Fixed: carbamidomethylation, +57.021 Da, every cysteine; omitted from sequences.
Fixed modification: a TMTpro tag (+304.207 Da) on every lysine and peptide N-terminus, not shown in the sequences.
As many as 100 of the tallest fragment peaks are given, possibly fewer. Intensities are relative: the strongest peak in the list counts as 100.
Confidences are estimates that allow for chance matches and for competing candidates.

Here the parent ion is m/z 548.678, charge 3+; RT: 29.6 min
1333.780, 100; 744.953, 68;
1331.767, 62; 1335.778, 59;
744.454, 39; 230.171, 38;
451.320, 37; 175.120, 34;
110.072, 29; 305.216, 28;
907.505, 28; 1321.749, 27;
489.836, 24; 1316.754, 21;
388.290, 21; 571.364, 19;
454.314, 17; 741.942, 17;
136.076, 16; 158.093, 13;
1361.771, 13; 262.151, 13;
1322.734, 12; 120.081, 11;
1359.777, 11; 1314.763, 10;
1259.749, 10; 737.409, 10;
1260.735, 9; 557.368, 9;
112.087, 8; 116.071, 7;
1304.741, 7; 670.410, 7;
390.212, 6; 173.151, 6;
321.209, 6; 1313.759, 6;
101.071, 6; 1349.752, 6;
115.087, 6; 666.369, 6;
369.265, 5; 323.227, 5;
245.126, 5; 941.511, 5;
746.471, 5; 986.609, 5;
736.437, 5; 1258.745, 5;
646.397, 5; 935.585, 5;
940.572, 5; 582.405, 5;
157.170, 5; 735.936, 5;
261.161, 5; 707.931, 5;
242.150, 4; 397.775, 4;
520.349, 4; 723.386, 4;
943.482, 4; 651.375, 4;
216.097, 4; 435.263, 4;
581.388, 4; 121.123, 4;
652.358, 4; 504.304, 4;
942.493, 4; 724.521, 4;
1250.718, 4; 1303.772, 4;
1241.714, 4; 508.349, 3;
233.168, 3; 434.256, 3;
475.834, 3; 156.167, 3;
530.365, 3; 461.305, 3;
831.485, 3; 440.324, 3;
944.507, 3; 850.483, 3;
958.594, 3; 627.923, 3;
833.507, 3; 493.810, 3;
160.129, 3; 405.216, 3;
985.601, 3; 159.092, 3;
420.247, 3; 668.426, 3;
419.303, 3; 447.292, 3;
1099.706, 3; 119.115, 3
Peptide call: KGLAYIQSR 99%
Modified residues: only the fixed ones | Molecular formula: C62[13C]14H128N16[15N]4O19 | Calculated mass: 1643.0016 Da | Bonds covered: 8 of 8 | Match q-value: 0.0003 | Protein match: TBC1 domain family member 23 (Tbc1d23, Q8K0F1) | Position in protein: 612-620 | Order not fixed by the main ion series: none
Peak identities:
imm. Q: 101.071
imm. R-NH3: 112.087
imm. Y: 136.076
y(1)-NH3: 158.093
y(1): 175.120
y(2)-NH3: 245.126
y(2): 262.151
whole tag: 305.216
b(1)^2: 369.265
y(3): 390.212
b(2)^2: 397.775
b(3)^2: 454.314
b(4)^2: 489.836
b(5)^2: 571.364
y(5): 666.369
y(6): 737.409
y(7): 850.483
y(8): 907.505

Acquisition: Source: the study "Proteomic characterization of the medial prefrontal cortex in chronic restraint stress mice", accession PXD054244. Material from Mus musculus was analysed. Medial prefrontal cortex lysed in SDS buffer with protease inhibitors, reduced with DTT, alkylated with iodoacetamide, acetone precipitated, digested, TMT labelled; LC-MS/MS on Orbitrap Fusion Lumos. Protease: trypsin. What were the spectra measured on? Orbitrap Fusion Lumos.